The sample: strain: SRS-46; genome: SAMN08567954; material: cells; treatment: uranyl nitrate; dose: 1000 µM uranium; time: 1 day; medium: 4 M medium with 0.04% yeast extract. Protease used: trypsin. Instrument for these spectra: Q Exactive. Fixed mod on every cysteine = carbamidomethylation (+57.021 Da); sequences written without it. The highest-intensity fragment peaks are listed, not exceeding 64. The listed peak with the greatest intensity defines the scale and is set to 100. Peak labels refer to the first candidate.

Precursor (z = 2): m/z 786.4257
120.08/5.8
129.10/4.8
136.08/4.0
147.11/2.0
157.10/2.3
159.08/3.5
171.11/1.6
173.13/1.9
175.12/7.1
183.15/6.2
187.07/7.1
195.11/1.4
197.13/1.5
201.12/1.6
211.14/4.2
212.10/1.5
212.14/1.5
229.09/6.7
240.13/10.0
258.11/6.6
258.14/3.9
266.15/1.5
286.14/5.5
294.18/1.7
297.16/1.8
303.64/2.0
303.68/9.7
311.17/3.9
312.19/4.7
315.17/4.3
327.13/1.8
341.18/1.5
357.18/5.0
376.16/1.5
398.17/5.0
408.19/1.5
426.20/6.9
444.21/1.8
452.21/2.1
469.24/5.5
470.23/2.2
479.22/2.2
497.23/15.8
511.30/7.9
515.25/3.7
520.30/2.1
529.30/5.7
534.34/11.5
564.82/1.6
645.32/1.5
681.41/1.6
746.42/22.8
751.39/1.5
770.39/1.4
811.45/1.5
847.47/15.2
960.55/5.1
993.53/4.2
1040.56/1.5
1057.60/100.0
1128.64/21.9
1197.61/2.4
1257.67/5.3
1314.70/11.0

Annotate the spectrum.
mz,ion
175.12,y1
534.34,y4
746.42,y6
847.47,y7
960.55,y8
1057.60,y9
529.30,y9++
1128.64,y10
564.82,y10++
1257.67,y11
1314.70,y12
159.08,b2
258.14,b3
315.17,b4
444.21,b5
515.25,b6
520.30,y9-H2O++
240.13,b3-H2O
297.16,b4-H2O
426.20,b5-H2O
497.23,b6-H2O
129.10,int. VG-CO
157.10,int. VG
173.13,int. TV-CO
183.15,int. PI-CO
187.07,int. GE
201.12,int. TV
211.14,int. PI
258.11,int. GEA
286.14,int. VGE
294.18,int. PIT-H2O
312.19,int. PIT
357.18,int. VGEA
120.08,imm F

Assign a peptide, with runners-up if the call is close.
GTVGEAPITPDFVLR - high

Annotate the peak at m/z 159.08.
m/z 159.08 is labelled b2, which refers to the first 2 residues (GT), charge 1+.

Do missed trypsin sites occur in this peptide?
Zero missed sites.

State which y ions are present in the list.
y1, y4, y6, y7, y8, y9, y10, y11 and y12.

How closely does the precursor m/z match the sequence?
By calculation the m/z is 786.4250, which means an error of +0.9 ppm.